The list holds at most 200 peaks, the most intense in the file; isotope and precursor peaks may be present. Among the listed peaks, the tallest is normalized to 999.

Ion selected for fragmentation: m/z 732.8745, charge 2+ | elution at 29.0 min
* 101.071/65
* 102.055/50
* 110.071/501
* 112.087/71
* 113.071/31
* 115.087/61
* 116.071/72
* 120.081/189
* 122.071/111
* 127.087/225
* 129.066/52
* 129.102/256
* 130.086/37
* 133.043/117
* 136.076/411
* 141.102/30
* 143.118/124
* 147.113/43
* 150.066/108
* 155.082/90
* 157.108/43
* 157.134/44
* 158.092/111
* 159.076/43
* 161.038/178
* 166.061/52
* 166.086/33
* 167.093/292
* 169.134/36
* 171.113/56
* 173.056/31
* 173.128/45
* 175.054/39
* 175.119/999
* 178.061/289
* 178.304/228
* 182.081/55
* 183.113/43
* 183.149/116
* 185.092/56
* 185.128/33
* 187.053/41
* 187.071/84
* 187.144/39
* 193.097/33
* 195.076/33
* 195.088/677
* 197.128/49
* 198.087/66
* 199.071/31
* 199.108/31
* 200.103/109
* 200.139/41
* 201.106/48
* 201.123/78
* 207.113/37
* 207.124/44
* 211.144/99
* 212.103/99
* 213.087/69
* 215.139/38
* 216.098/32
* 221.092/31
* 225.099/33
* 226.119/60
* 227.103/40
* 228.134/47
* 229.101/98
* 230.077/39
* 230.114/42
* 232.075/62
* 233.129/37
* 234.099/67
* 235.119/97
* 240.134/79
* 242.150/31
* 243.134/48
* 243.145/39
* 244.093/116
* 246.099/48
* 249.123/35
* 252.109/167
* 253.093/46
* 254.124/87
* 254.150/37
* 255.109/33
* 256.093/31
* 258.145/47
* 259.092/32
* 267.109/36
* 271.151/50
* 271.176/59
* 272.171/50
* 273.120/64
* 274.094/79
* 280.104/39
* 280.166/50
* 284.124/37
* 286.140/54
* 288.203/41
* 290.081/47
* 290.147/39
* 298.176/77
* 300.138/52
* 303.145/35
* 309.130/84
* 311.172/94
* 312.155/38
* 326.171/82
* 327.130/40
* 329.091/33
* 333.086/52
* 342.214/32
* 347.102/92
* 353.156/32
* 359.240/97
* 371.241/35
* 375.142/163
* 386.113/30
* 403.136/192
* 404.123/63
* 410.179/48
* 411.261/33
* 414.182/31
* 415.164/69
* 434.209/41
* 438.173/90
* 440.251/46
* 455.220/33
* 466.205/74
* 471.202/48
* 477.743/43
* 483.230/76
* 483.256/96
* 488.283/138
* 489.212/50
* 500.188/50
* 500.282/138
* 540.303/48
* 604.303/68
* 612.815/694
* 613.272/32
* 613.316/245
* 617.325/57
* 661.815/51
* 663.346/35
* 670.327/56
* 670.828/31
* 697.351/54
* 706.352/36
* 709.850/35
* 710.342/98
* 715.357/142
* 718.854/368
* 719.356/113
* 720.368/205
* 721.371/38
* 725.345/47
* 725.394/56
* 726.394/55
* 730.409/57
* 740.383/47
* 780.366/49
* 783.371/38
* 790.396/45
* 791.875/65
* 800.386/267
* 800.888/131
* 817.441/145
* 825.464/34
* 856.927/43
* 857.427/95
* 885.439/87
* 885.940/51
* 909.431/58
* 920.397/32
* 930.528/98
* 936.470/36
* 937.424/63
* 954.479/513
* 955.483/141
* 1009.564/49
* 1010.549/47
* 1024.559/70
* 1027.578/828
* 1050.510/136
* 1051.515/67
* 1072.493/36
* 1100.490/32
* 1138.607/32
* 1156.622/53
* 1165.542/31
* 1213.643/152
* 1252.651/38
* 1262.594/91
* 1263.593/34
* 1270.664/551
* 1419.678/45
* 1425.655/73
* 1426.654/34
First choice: GHGGEPLSLEEALR
Conf.: 99%
Theoretical neutral mass: 1463.7369 Da; Precursor error: -1.6 ppm; Explained intensity: 32%; Bonds covered: 12 of 13; From protein: Microtubule-actin cross-linking factor 1 (O3P69_011965, A0AAW0SK90); Species: Scylla paramamosain; Order taken from the database: G1-H2
Marked peaks:
- 175.119: y1
- 1027.578: y9
- 195.088: b2
- 1270.664: y12
- 110.071: Imm-H
- 167.093: a2
- 252.109: b3
- 1213.643: y11
- 817.441: y7
- 488.283: y4
- 244.093: int(GGE)
- 158.092: y1-NH3
- 930.528: y8
- 359.240: y3
- 438.173: b5
- 309.130: b4
- 298.176: int(PLS)
- 112.087: Imm-R-NH3
- 234.099: b3-H2O
- 271.176: y2-NH3
- 730.409: y6
- 617.325: y5
- 1156.622: y10
- 280.166: int(PLS-H2O)
- 102.055: Imm-E
- 1009.564: y9-H2O
- 540.303: int(PLSLE)
- 410.179: a5
- 1010.549: y9-NH3
- 157.108: y1-H2O
- 288.203: y2
- 1252.651: y12-H2O
- 284.124: int(GEP)
- 411.261: int(PLSL)
- 1138.607: y10-H2O
- 342.214: y3-NH3

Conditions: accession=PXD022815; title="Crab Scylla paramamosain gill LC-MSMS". The sample was obtained from Scylla paramamosain. Digestion protease: trypsin. Run on Orbitrap Fusion Lumos, fragmented with HCD.